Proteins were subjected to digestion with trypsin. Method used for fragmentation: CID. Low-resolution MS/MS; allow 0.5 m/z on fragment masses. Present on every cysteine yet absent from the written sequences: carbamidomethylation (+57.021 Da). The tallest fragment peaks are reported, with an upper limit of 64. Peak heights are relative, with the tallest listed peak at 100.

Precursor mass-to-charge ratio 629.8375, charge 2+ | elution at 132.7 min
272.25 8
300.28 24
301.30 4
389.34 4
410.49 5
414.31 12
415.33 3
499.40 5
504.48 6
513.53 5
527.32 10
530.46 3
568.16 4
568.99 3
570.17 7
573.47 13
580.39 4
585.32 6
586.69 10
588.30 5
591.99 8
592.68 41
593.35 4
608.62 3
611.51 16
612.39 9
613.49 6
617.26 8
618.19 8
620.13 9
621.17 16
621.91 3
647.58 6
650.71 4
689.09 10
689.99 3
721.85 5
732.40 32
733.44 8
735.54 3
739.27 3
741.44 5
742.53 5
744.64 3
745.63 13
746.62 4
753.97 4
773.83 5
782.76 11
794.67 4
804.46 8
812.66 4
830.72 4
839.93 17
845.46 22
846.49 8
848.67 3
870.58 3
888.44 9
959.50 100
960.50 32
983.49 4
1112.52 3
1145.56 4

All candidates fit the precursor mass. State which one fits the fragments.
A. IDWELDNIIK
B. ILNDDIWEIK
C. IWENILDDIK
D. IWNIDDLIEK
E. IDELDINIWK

IWNIDDLIEK, option D. The b and y ions that match come to 5 for A, 5 for B, 7 for C, 13 for D and 4 for E.

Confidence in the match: 99%
Peak labels:
- 389.34: y3
- 617.26: y5
- 732.40: y6
- 845.46: y7
- 959.50: y8
- 1145.56: y9
- 573.47: y9++
- 300.28: b2
- 414.31: b3
- 527.32: b4
- 870.58: b7
- 983.49: b8
- 1112.52: b9
- 739.27: b6-H2O
- 272.25: a2
- 499.40: a4
- 621.17: prec-H2O++
- 415.33: b3 iso1
- 733.44: y6 iso1
- 846.49: y7 iso1
- 960.50: y8 iso1